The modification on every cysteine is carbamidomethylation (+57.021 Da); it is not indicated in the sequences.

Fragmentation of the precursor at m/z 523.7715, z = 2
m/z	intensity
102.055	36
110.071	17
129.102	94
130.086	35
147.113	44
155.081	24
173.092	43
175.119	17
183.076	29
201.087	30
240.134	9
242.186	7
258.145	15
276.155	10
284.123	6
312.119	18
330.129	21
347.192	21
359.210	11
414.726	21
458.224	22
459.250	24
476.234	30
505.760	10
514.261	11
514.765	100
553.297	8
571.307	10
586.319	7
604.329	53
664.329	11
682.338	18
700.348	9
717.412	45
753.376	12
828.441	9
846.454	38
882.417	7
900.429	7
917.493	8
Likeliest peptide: EAELKEAEK
Probability: 0.99
Formula: C44H75N11O18
Precursor error: -0.7 ppm
Share of listed intensity explained: 89%
Bonds covered: 8 of 8
Precursor neutral mass: 1045.528 Da
Order taken from the database: none
Fragment matches: y1+ = 147.113, y2+ = 276.155, y3+ = 347.192, y4+ = 476.234, y5+ = 604.329, y6+ = 717.412, y6++ = 359.210, y7+ = 846.454, y8+ = 917.493, y8++ = 459.250, b2+ = 201.087, b3+ = 330.129, b5+ = 571.307, b6+ = 700.348, b8+ = 900.429, y1-H2O+ = 129.102, y1-NH3+ = 130.086, y2-H2O+ = 258.145, y4-H2O+ = 458.224, y5-H2O+ = 586.319, y7-H2O+ = 828.441, y7-H2O++ = 414.726, b2-H2O+ = 183.076, b3-H2O+ = 312.119, b5-H2O+ = 553.297, b6-H2O+ = 682.338, b7-H2O+ = 753.376, b8-H2O+ = 882.417, a1+ = 102.055, a2+ = 173.092, precursor-H2O++ = 514.765, internal-LK = 242.186

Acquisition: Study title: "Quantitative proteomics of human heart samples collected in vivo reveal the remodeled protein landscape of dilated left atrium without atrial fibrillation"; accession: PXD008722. The sample was sourced from Homo sapiens. Sample details: material: right atrium biopsy; clinical group: mitral valve regurgitation; fraction: 3. Digestion: trypsin. Acquired on Q Exactive with HCD.